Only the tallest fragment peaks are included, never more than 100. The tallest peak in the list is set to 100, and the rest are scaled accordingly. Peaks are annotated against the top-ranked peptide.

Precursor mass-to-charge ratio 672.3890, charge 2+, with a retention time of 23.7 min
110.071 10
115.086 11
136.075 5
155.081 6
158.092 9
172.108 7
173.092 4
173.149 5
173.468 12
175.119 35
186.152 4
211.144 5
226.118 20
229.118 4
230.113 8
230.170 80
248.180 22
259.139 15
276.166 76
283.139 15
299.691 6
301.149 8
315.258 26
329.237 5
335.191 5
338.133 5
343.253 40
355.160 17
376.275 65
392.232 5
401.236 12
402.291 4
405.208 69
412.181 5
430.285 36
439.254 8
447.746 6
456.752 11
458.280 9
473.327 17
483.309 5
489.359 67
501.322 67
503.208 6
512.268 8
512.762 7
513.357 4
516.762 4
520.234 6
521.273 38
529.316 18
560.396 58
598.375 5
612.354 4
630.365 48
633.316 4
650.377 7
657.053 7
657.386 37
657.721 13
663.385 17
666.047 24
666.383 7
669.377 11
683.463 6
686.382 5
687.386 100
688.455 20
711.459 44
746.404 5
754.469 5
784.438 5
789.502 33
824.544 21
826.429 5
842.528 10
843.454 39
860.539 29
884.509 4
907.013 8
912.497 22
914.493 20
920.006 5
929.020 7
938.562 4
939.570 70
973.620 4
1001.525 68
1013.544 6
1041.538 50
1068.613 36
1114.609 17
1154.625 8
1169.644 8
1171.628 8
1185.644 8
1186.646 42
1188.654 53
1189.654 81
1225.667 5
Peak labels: 175.119 y1+; 276.166 y2+; 405.208 y3+; 520.234 y4+; 633.316 y5+; 746.404 y6+; 843.454 y7+; 914.493 y8+; 1001.525 y9+; 343.253 b1+; 430.285 b2+; 501.322 b3+; 598.375 b4+; 711.459 b5+; 824.544 b6+; 939.570 b7+; 1068.613 b8+; 158.092 y1-NH3+; 259.139 y2-NH3+; 503.208 y4-NH3+; 826.429 y7-NH3+; 483.309 b3-H2O+; 315.258 a1+; 402.291 a2+; 473.327 a3+; 683.463 a5+; 663.385 prec-H2O++; 439.254 int PLLD; 230.170 cleaved tag
Possible sequences:
1) [TMT6plex]-LSAPLLDETR	99%
PTMs: a TMT 6/10/11-plex tag on the N-terminus | Chemical formula: C56[13C]4H103N14[15N]O19 | Theoretical neutral mass: 1342.7659 Da | Precursor mass error: -1.8 ppm | Share of listed intensity explained: 41% | Bond coverage: 9 of 9 | Protein: Putative holocytochrome-c1 synthase (CTHT_0020930_2, P9WES7) | Location: 96-105
Probable co-eluting peptide: [TMT6plex]-VEATGPQEIATQALK[TMT6plex] (3+), giving 376.275 y1+; 458.280 b2+; 489.359 y2+; 529.316 b3+; 560.396 y3+; 630.365 b4+; 687.386 b5+; 688.455 y4+; 784.438 b6+; 789.502 y5+; 860.539 y6+; 912.497 b7+; 973.620 y7+; 1041.538 b8+; 1154.625 b9+; 1225.667 b10+

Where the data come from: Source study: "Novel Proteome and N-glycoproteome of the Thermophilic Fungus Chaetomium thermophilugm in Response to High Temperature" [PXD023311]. Derived from Thermochaetoides thermophila. Proteolysis: trypsin. Instrument: Q Exactive Plus; fragmentation: HCD.